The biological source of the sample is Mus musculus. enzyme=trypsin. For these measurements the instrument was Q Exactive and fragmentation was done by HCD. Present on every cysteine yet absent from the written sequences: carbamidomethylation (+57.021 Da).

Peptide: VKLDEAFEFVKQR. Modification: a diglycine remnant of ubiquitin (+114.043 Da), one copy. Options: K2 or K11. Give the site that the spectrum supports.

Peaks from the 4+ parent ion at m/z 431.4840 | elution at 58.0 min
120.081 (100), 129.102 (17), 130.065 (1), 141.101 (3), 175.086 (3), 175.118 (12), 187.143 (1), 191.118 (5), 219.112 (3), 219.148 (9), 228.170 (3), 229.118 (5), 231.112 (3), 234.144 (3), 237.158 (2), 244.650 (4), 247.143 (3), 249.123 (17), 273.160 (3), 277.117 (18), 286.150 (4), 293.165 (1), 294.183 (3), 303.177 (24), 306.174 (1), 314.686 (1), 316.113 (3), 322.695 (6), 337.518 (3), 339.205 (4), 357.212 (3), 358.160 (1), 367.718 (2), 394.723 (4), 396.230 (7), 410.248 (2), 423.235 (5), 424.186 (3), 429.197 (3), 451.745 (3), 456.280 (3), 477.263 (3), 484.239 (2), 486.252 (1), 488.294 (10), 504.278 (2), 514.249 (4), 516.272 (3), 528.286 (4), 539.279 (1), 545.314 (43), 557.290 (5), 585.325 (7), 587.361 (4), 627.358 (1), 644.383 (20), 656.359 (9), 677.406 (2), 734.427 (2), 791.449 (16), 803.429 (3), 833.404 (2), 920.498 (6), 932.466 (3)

Compatible with y3 at 545.314, y4 at 644.383 and y5 at 791.449: K11. Not compatible: K2. Site: K11. Peptide: VKLDEAFEFVK(+114.04)QR.

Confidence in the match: 0.99
Annotation: 120.081: imm F, 545.314: y3, 303.177: y2, 644.383: y4, 277.117: int FE, 249.123: int FE-CO, 791.449: y5, 175.118: y1, 656.359: b6, 219.148: int FV-CO, 585.325: b5, 396.230: y5 2+, 322.695: y4 2+, 920.498: y6, 191.118: int AF-CO, 229.118: int LD, 286.150: y2-NH3, 528.286: y3-NH3, 273.160: y3 2+, 228.170: b2, 803.429: b7, 456.280: b4, 429.197: int LDEA, 357.212: int KLD, 424.186: int FEF, 451.745: y6-H2O 2+, 932.466: b8, 219.112: int AF, 247.143: int FV, 316.113: int DEA, 486.252: int KLDE, 358.160: int LDE, 627.358: y4-NH3, 293.165: b5 2+